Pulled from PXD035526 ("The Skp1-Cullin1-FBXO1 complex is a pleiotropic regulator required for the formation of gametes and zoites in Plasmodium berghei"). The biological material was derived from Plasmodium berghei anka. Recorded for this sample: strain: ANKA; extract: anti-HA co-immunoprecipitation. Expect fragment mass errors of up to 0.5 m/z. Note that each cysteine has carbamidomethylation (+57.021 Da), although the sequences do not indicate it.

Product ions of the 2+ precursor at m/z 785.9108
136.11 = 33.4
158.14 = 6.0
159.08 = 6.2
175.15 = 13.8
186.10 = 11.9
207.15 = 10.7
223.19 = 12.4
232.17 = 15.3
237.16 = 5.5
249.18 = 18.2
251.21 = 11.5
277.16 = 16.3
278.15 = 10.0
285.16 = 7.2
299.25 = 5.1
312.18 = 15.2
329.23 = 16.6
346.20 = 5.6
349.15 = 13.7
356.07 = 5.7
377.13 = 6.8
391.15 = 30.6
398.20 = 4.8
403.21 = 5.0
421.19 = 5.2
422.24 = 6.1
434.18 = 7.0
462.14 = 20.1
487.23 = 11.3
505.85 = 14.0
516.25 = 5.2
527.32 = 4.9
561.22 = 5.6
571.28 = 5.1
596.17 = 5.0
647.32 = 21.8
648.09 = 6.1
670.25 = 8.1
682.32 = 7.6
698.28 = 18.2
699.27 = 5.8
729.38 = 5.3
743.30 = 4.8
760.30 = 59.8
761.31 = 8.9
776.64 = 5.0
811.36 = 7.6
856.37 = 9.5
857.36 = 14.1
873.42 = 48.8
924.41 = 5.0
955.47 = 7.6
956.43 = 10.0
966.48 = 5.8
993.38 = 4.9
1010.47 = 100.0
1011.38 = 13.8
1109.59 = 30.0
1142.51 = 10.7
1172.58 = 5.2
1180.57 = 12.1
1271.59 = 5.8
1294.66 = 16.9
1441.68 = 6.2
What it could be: {"LYNAVHILCGTPGR": "confident"}
Theoretical neutral mass: 1569.8086 Da | Precursor error: -1.0 ppm | Share of listed intensity explained: 72% | Order taken from the database: none
Fragment ions: 136.11 (imm(Y)); 158.14 (y(1)-NH3); 175.15 (y(1)); 232.17 (y(2)); 249.18 (a(2)); 277.16 (b(2)); 312.18 (y(3)-NH3); 329.23 (y(3)); 391.15 (b(3)); 434.18 (a(4)); 462.14 (b(4)); 487.23 (y(5)); 505.85 (y(9)++); 561.22 (b(5)); 571.28 (b(10)++); 647.32 (y(6)); 670.25 (a(6) or b(12)++); 698.28 (b(6)); 699.27 (b(6) M+1); 729.38 (y(13)++); 743.30 (y(7)-NH3); 760.30 (y(7)); 761.31 (y(7) M+1); 811.36 (b(7)); 856.37 (y(8)-NH3); 873.42 (y(8)); 924.41 (b(8)); 993.38 (y(9)-NH3); 1010.47 (y(9)); 1011.38 (y(9) M+1); 1109.59 (y(10)); 1180.57 (y(11)); 1294.66 (y(12))